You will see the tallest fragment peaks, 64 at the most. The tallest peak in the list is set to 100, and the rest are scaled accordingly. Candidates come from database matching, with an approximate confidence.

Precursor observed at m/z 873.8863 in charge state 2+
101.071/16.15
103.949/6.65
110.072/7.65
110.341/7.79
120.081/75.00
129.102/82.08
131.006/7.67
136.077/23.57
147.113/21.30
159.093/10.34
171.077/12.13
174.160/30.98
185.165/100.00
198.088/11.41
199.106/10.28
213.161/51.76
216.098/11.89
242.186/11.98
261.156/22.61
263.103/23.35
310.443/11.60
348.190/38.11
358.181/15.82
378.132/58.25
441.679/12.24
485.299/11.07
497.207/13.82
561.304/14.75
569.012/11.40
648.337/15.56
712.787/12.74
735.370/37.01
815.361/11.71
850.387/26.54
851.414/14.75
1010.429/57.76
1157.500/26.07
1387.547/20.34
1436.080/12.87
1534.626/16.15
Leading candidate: LVFDDFC[Carbamidomethyl]DSSNVSNK (99%)
PTMs: carbamidomethylation on C7
Precursor error: +0.8 ppm
Intensity explained: 71%
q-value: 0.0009
Protein match: ORC ubiquitin ligase 1 (OBI1, Q5W0B1)
Assignments:
101.071/16.15 (n/a)
103.949/6.65 (n/a)
110.072/7.65 (n/a)
110.341/7.79 (n/a)
120.081/75.00 (imm F)
129.102/82.08 (y1-H2O)
131.006/7.67 (n/a)
136.077/23.57 (n/a)
147.113/21.30 (y1)
159.093/10.34 (n/a)
171.077/12.13 (n/a)
174.160/30.98 (n/a)
185.165/100.00 (a2)
198.088/11.41 (n/a)
199.106/10.28 (n/a)
213.161/51.76 (b2)
216.098/11.89 (n/a)
242.186/11.98 (n/a)
261.156/22.61 (y2)
263.103/23.35 (internal FD)
310.443/11.60 (n/a)
348.190/38.11 (y3)
358.181/15.82 (n/a)
378.132/58.25 (internal FDD)
441.679/12.24 (n/a)
485.299/11.07 (n/a)
497.207/13.82 (y9-NH3^2)
561.304/14.75 (y5)
569.012/11.40 (n/a)
648.337/15.56 (y6)
712.787/12.74 (n/a)
735.370/37.01 (y7)
815.361/11.71 (n/a)
850.387/26.54 (y8)
851.414/14.75 (n/a)
1010.429/57.76 (y9)
1157.500/26.07 (y10)
1387.547/20.34 (y12)
1436.080/12.87 (n/a)
1534.626/16.15 (y13)

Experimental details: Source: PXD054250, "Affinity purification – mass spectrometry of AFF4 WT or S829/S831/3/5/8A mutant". The sample comes from Homo sapiens. The sample: strain: HEK293T; material: cells; treatment: insulin; dose: 100 nM; time: 30 min; extract: anti-FLAG immunoprecipitation. Proteins were subjected to digestion with trypsin. Acquisition was done on Orbitrap Fusion Lumos. Peaks come from MaxQuant's processed lists, in which most multiply charged fragments are given as 1+.